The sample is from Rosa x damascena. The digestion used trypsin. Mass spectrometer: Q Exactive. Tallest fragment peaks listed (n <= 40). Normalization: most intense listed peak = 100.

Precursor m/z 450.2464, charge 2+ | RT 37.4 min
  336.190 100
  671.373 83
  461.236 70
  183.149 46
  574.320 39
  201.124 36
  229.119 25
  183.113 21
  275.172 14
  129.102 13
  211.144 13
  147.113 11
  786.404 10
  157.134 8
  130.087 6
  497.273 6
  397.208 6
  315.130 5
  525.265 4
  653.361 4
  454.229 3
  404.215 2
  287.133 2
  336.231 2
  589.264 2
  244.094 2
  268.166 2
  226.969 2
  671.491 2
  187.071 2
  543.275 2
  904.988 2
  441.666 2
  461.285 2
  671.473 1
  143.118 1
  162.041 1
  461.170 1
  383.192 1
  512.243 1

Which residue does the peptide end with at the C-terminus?
K = lysine.

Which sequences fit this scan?
LDPIGEGAK (fairly confident, 85%); IDPLGEGAK (doubtful, 10%)

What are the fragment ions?
147.113 y1
275.172 y3
404.215 y4
461.236 y5
574.320 y6
671.373 y7
336.190 y7 2+
786.404 y8
229.119 b2
129.102 y1-H2O
130.087 y1-NH3
653.361 y7-H2O
201.124 a2
183.149 PI-CO internal
187.071 GE internal
211.144 PI internal
244.094 GEG internal
268.166 PIG internal
315.130 GEGA internal
383.192 DPIG internal
397.208 PIGE internal
454.229 PIGEG internal
525.265 PIGEGA internal